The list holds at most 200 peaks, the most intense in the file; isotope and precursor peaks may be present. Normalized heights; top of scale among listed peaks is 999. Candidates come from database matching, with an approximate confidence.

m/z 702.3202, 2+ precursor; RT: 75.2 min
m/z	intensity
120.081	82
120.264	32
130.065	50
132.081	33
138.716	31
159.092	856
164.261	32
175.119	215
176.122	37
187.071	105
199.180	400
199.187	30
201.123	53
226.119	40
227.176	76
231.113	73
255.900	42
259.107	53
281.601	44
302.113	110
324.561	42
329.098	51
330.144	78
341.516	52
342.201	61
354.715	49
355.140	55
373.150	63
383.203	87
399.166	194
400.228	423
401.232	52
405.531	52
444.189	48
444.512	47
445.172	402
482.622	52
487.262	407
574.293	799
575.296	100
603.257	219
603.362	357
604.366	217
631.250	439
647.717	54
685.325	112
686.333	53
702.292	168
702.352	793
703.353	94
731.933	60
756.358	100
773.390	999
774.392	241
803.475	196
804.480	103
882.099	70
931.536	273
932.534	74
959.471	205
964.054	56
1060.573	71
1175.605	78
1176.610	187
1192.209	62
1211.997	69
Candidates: {"[-17.0265]-QFADWAQSSPQR": 0.99}
Modified residues: cyclisation to pyroglutamate on the N-terminus | Calculated monoisotopic mass: 1402.6266 Da | Taxon: Candidatus Thiodictyon | Measured neutral mass: 1402.626 Da | Order taken from the database: Q1-F2, A6-Q7, P10-Q11
Peak annotations: 773.390 y7, 159.092 imm W, 574.293 y5, 631.250 b5, 400.228 y3, 487.262 y4, 445.172 b4, 774.392 y7 isotope, 603.257 a5, 175.119 y1, 959.471 y8, 685.325 y6-NH3, 302.113 int. DW, 187.071 int. AD, 575.296 y5 isotope, 756.358 y7-NH3, 383.203 y3-NH3, 120.081 imm F, 330.144 b3, 231.113 a2, 373.150 int. ADW, 259.107 b2, 686.333 y6-NH3 isotope, 401.232 y3 isotope, 444.189 int. ADWA, 226.119 int. PQ, 176.122 y1 isotope

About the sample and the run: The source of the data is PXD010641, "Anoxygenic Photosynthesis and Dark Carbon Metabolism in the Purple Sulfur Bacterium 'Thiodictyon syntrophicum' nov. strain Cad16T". The sample was prepared from Candidatus Thiodictyon syntrophicum str. Cad16. Recorded for this sample: strain: Cad16T; genome: GCA_002813775.1; material: cells from in situ dialysis bag culture; medium: autotrophic Pfennig's medium II; setting: Lake Cadagno chemocline, in situ. The digest was prepared with trypsin. Precursors were fragmented using HCD; instrument: Q Exactive.